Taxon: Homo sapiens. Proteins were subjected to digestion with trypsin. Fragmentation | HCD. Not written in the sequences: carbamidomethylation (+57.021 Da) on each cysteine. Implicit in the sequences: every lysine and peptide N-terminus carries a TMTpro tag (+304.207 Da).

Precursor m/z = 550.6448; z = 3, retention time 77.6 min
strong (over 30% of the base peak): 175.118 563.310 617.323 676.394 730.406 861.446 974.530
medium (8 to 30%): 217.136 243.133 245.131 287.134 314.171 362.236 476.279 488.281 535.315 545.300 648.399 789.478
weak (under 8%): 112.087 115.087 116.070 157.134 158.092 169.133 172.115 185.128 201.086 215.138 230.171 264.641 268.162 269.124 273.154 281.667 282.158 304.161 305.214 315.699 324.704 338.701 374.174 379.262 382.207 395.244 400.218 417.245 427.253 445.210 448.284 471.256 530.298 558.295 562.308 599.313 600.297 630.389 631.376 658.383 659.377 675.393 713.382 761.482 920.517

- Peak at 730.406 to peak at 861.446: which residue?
  Here the gap is 131.040, a match for methionine (M) with its residue mass of 131.040.

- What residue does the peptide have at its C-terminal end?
  Arginine, symbol R.

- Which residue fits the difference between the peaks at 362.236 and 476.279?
  For a gap of 114.043, the match is asparagine (N), with residue mass 114.043.

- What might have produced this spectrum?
    GNSIIMLEALER (prob. 0.99)

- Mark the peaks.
  m/z 175.118: y1
m/z 304.161: y2
m/z 417.245: y3
m/z 488.281: y4
m/z 617.323: y5
m/z 730.406: y6
m/z 861.446: y7
m/z 974.530: y8
m/z 362.236: b1
m/z 476.279: b2
m/z 563.310: b3
m/z 676.394: b4
m/z 789.478: b5
m/z 920.517: b6
m/z 158.092: y1-NH3
m/z 287.134: y2-NH3
m/z 400.218: y3-NH3
m/z 471.256: y4-NH3
m/z 599.313: y5-H2O
m/z 600.297: y5-NH3
m/z 713.382: y6-NH3
m/z 545.300: b3-H2O
m/z 658.383: b4-H2O
m/z 448.284: a2
m/z 535.315: a3
m/z 648.399: a4
m/z 761.482: a5
m/z 157.134: int AL-CO
m/z 185.128: int AL
m/z 201.086: int EA
m/z 215.138: int LE-CO
m/z 217.136: int IM-CO
m/z 243.133: int LE
m/z 245.131: int IM
m/z 314.171: int LEA
m/z 374.174: int MLE
m/z 427.253: int LEAL
m/z 445.210: int MLEA
m/z 112.087: immonium R-NH3
m/z 305.214: cleaved tag

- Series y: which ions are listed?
  y1, y2, y3, y4, y5, y6, y7 and y8.

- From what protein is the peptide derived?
  Putative small nuclear ribonucleoprotein G-like protein 15 (SNRPGP15, A8MWD9), residues 64 to 75 (other genes whose proteins hold it: 1).

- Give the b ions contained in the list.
  b1, b2, b3, b4, b5 and b6.